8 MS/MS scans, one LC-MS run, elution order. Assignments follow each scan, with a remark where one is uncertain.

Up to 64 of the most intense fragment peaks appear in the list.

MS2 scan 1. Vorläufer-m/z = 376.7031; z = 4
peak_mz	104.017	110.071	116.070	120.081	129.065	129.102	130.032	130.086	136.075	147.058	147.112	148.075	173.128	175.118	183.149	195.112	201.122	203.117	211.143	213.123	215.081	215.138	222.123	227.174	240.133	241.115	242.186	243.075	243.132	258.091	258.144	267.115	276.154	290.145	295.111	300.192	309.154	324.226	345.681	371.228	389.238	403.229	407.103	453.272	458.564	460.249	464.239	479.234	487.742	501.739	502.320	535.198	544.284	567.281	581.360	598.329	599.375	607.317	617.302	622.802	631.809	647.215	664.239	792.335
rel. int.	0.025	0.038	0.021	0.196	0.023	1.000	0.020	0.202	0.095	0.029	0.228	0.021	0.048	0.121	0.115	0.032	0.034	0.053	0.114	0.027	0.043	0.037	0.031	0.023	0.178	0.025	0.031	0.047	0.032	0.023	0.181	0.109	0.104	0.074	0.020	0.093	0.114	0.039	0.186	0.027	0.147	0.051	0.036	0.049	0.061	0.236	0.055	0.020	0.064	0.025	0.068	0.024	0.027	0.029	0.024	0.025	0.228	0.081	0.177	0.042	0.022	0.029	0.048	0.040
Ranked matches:
1. LKEC[Propionamide]CEKPLLEK	moderate, 70%
2. something else	very weak, 30%
Matched peaks:
y1-H2O	129.102
y1-NH3	130.086
y1	147.112
b2	242.186
y2-H2O	258.144
y2	276.154
y5^2	300.192
int(PLL)	324.226
b3	371.228
y3	389.238
int(EC[Propionamide]C)	407.103
int(PLLE)	453.272
y11^3	464.239
b8^2	501.739
y4	502.320
int(KEC[Propionamide]C)	535.198
y9^2	567.281
y5-H2O	581.360
y5	599.375
y10-H2O^2	622.802
y10^2	631.809

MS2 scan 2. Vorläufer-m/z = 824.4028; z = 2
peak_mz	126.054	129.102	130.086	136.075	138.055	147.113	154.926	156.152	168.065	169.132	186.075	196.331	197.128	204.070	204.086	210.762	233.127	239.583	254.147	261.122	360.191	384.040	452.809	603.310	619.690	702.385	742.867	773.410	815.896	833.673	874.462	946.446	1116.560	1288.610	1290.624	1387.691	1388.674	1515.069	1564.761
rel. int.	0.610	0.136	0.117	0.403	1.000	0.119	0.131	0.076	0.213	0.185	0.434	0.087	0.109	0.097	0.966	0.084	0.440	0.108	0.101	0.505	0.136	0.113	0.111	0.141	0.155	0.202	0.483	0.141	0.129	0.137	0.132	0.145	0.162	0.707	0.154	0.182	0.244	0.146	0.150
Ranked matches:
1. YPVGN[Deamidated]NQTAVQDNVK	strong, 95%
Calculated monoisotopic mass: 1646.7900 Da
Precursor mass error: +0.6 ppm
Matched peaks:
y1-H2O	129.102
y1-NH3	130.086
imm. Y	136.075
y1	147.113
int(PV-CO)	169.132
int(PV)	197.128
a2	233.127
int(PVG)	254.147
b2	261.122
b3	360.191
y5	603.310
y6	702.385
y14^2	742.867
y7	773.410
parent-NH3^2	815.896
y8	874.462
y10	1116.560
y12	1288.610
y13	1387.691

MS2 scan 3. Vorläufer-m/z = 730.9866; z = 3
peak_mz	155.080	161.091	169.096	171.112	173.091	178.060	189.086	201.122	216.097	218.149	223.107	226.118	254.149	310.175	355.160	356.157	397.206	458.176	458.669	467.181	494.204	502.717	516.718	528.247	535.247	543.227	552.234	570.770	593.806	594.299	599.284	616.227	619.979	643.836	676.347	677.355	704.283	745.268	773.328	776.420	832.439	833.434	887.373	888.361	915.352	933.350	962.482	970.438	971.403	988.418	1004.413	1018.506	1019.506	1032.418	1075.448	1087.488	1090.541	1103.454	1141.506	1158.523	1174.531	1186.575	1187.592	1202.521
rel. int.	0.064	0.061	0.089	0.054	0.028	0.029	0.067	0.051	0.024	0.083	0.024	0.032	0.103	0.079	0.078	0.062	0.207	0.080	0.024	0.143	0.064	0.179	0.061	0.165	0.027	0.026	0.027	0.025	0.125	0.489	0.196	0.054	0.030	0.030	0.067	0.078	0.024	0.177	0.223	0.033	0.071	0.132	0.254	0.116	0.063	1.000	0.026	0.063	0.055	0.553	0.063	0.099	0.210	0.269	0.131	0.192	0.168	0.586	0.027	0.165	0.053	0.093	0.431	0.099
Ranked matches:
1. CEMPSPELCLVCEM[Oxidation]SSLFR with an M+1 precursor	very weak, 35%
2. something else	moderate, 65%
Matched peaks:
y9-H2O^2	535.247
y17-H2O^2	970.438
y8	988.418
y9	1087.488
b10	1103.454
a11	1174.531
b11	1202.521

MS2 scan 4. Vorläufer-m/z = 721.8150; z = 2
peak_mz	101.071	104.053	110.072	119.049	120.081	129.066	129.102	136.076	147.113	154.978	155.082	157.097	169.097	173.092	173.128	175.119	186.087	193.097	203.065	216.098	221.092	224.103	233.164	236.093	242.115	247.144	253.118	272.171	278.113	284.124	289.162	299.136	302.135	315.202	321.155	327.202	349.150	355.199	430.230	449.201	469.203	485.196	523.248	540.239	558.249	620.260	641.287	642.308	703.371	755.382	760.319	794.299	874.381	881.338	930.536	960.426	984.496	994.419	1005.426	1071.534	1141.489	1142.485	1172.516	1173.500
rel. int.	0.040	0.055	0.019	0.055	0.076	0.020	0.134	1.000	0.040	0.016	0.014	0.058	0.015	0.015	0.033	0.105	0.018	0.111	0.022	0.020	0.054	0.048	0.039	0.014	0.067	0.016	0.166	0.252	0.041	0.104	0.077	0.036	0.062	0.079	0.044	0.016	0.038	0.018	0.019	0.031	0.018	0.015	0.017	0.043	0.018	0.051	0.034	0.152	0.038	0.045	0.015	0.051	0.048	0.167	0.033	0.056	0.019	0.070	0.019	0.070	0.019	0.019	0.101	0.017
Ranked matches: no reliable match

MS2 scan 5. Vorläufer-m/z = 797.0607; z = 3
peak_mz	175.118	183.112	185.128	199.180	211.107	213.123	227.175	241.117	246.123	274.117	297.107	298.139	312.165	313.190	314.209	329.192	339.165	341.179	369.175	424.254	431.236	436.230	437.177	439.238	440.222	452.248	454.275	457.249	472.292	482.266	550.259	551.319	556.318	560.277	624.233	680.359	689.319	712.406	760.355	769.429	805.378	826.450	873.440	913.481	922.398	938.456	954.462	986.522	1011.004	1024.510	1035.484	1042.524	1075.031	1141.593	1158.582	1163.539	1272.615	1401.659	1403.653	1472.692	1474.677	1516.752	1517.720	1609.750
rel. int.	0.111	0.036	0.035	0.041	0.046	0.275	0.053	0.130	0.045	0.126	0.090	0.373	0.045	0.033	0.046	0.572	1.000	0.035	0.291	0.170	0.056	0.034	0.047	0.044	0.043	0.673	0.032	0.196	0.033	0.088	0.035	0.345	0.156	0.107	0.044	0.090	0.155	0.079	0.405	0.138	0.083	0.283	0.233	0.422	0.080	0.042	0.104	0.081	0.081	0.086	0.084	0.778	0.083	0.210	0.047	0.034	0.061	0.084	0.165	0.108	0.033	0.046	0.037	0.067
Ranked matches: unidentified

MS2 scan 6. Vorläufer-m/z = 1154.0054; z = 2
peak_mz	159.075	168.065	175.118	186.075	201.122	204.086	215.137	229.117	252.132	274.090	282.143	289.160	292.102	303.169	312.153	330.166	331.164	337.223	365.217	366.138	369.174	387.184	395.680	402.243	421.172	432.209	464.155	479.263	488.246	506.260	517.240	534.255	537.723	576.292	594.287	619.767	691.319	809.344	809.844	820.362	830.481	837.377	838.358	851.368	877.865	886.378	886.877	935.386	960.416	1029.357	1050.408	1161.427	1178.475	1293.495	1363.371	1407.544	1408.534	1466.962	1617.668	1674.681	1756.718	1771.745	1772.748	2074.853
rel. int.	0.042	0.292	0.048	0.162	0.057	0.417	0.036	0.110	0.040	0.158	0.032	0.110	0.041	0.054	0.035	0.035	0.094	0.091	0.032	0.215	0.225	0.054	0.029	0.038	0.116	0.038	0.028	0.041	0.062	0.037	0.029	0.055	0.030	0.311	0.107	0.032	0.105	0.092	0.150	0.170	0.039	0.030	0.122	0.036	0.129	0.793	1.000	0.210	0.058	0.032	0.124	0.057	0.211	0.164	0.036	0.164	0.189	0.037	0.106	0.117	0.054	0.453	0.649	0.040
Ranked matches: no reliable match

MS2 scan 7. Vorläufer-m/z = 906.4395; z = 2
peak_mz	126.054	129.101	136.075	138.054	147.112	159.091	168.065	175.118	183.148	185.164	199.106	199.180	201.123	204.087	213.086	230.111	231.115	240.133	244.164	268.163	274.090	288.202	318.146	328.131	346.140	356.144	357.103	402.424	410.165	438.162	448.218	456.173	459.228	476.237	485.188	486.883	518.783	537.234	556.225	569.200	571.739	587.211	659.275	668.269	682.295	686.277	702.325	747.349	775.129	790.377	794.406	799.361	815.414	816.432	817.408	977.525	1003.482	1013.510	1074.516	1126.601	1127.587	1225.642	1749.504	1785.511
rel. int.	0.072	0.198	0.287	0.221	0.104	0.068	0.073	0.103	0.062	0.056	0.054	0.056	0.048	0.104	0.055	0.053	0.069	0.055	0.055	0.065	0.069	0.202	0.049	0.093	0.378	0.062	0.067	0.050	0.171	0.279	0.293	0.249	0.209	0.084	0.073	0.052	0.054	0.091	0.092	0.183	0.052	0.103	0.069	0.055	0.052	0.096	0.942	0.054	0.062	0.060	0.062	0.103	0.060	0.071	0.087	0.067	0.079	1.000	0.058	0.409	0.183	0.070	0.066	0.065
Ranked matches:
1. D[Dehydrated]GDSVMVLPTIPEEEAK	very weak, 35%
2. DGD[Dehydrated]SVMVLPTIPEEEAK	very weak, 35%
3. DGDS[Dehydrated]VMVLPTIPEEEAK	very weak, 15%
Localization is not certain.
Matched peaks for the first candidate:
y1-H2O	129.101
y1	147.112
int(PT)	199.106
y2-NH3	201.123
int(VM)	231.115
int(SVM)	318.146
int(PEE)	356.144
b4	357.103
b5-H2O	438.162
b5	456.173
y4	476.237
int(PEEE)	485.188
int(PEEEA)	556.225
b6-H2O	569.200
b6	587.211
b7-H2O	668.269
b7	686.277
y6	702.325
b8	799.361
y7	815.414
y9	1013.510
y10	1126.601

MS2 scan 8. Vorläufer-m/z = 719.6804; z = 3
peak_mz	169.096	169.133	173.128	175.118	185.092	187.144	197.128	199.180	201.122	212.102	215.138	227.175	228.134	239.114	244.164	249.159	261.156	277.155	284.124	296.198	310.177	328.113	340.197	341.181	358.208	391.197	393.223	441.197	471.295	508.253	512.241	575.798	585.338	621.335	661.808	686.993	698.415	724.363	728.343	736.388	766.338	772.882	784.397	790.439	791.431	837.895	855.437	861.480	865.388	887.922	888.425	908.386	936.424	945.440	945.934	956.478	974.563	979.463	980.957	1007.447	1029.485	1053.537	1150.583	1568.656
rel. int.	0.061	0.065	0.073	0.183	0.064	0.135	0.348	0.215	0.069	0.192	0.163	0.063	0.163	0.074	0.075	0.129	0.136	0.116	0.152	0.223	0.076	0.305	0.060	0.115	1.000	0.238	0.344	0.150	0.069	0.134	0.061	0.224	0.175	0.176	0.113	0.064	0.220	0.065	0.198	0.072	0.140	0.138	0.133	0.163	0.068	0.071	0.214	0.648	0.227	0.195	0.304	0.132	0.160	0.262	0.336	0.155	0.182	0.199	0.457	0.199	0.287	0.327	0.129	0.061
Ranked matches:
1. VPADTEVVCAPPTAYIDFAR with a sodium ion in place of a proton (+21.982 Da); the site is not settled	strong, 90%
Matched peaks:
a2	169.133
y1	175.118
b2	197.128
int(PAD)	284.124
y3	393.223
y4	508.253
y10^2	575.798
y5	621.335
y6	784.397
y7	855.437
y16^2	887.922
y16^2 iso1	888.425
y17^2	945.440
y17^2 iso1	945.934
y8	956.478
y18^2	980.957
b10	1007.447
y19^2	1029.485
y9	1053.537
y10	1150.583

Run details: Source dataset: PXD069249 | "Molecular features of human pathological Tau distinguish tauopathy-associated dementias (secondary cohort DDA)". Sample origin: Homo sapiens. Brain homogenised, sarkosyl-insoluble fraction isolated, FASP digestion with trypsin, C18 desalting; nanoLC (120 min gradient, C18) on Q Exactive, label-free DDA with HCD. Sample conditions: material: brain tissue, Brodmann area 39; extract: sarkosyl-insoluble fraction; clinical group: progressive supranuclear palsy. The enzyme used for digestion was trypsin. Acquisition: HCD on Q Exactive HF.